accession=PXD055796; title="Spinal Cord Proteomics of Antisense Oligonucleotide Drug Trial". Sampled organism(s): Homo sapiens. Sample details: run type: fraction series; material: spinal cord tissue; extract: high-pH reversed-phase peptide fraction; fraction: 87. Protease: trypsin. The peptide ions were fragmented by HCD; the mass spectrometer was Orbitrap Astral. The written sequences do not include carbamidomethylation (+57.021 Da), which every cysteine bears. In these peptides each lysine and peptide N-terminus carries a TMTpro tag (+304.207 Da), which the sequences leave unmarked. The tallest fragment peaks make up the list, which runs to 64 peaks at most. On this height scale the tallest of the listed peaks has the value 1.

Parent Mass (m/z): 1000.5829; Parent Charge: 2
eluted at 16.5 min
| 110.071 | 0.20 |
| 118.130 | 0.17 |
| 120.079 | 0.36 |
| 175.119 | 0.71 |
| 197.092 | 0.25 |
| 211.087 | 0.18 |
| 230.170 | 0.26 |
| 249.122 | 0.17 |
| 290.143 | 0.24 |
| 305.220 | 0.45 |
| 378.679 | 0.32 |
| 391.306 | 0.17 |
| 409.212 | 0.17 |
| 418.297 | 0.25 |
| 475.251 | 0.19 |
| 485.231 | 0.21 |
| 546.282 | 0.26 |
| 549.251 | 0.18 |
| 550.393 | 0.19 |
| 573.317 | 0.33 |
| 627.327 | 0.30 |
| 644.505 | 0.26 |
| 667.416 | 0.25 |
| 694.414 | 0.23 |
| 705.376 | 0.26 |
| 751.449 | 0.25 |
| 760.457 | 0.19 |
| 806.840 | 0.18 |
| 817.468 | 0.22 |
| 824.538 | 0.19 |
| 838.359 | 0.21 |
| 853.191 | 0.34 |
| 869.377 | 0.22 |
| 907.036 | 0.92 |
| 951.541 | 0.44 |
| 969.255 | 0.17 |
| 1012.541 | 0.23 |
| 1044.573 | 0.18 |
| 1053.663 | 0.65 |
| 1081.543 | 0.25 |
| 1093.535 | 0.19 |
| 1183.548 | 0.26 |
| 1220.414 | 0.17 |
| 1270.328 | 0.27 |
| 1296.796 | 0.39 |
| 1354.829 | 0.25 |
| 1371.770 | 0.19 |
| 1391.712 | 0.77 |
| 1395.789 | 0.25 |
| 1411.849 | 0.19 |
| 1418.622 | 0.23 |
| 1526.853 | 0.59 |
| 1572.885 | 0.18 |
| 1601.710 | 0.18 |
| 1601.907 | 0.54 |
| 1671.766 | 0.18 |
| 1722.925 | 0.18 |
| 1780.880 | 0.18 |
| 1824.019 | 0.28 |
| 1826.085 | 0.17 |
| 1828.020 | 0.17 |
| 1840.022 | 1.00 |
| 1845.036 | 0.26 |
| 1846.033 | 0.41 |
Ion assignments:
* 175.119 = y1
* 290.143 = y2
* 418.297 = b1
* 705.376 = b4
* 1044.573 = b7
* 1053.663 = y9
* 1371.770 = b10
Candidates, best first:
1. LGDDLEPTLLLLLDR [90%]
Molecular formula: C84[13C]7H155N19[15N]2O28
Error: -0.7 ppm
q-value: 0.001
Measured neutral mass: 1999.151 Da
Order not fixed by the main ion series: G2-D4, L5-E6, T8-L10